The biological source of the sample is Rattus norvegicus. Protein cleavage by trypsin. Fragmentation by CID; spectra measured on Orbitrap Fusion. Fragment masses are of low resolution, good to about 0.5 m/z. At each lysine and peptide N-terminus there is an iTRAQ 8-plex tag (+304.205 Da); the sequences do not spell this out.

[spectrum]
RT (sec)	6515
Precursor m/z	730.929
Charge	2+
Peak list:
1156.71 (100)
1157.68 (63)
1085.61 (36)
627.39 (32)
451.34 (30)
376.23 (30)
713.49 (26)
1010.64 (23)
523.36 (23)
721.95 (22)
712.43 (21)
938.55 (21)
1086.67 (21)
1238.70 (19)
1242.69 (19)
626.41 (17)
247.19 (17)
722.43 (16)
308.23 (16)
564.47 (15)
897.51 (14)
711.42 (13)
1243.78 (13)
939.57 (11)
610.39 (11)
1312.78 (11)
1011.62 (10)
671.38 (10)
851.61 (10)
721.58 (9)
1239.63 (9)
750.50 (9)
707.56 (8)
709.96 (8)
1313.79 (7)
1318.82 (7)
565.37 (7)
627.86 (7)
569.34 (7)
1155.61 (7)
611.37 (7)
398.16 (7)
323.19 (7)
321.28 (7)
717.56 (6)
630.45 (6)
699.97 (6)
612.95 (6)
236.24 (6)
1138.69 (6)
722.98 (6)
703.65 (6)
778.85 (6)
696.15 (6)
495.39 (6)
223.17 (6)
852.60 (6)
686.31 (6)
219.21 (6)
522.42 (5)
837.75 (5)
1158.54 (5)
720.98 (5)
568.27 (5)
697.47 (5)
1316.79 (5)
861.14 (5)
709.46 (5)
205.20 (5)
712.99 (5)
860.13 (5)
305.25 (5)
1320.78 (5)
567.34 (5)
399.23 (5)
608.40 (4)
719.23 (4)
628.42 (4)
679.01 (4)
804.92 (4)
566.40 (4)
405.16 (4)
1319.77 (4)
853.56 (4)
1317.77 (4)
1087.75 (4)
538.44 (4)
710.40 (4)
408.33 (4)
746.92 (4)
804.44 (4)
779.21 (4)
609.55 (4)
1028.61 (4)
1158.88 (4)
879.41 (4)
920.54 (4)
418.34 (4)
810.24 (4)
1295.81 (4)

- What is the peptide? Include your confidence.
  AFSTWLK
ID confidence: near certain, 99%
Could also be: none

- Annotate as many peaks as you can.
  376.23	b1
451.34	y1
495.39	a2
523.36	b2
564.47	y2
565.37	y2 M+1
610.39	b3
711.42	b4
721.95	prec-H2O^2
750.50	y3
851.61	y4
852.60	y4 M+1
879.41	b5-H2O
897.51	b5
920.54	y5-H2O
938.55	y5
939.57	y5 M+1
1010.64	b6
1011.62	b6 M+1
1085.61	y6
1086.67	y6 M+1

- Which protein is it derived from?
  Moesin (Msn, O35763), residues 54 to 60.